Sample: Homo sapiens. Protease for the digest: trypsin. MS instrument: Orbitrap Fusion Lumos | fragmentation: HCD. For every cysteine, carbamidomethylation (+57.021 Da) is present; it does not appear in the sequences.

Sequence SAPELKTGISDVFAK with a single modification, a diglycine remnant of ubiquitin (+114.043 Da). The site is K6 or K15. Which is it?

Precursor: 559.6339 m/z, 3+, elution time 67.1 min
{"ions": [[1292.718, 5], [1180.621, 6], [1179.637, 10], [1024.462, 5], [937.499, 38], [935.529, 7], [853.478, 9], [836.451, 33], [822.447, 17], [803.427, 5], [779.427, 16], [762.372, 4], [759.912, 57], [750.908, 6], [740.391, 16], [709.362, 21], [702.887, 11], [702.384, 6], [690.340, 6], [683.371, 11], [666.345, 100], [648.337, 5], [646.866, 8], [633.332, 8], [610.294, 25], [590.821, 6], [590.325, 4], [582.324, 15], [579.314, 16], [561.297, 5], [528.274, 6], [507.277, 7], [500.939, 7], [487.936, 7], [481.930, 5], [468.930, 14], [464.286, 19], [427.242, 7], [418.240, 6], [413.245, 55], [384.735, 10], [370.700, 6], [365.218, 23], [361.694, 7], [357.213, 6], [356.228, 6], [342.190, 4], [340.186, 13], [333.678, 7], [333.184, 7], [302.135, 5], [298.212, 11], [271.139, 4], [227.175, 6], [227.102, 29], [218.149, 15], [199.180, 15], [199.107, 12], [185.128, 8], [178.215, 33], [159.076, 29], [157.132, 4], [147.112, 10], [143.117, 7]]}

The site turns out to be K6: SAPELK(gg)TGISDVFAK. Placement on K6 fits y6 at 666.345, y8 at 836.451 and y9 at 937.499; placement on K15 does not.

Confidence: firm, 99%
Annotated peaks: y1 at 147.112, b2 at 159.076, int PE-CO at 199.107, y2 at 218.149, int PE at 227.102, int SDV at 302.135, y6²⁺ at 333.678, int PEL at 340.186, int LK(gg) at 356.228, b6-H2O²⁺ at 361.694, y3 at 365.218, b6²⁺ at 370.700, y4 at 464.286, y5-H2O at 561.297, y5 at 579.314, int PELK(gg) at 582.324, y10²⁺ at 590.325, y10²⁺ 13C at 590.821, y11²⁺ at 646.866, y6-H2O at 648.337, y6 at 666.345, int PELK(gg)T at 683.371, y12-H2O²⁺ at 702.384, b6 at 740.391, y13-H2O²⁺ at 750.908, y13²⁺ at 759.912, y7 at 779.427, y8 at 836.451, y9 at 937.499, y10 at 1179.637, y11 at 1292.718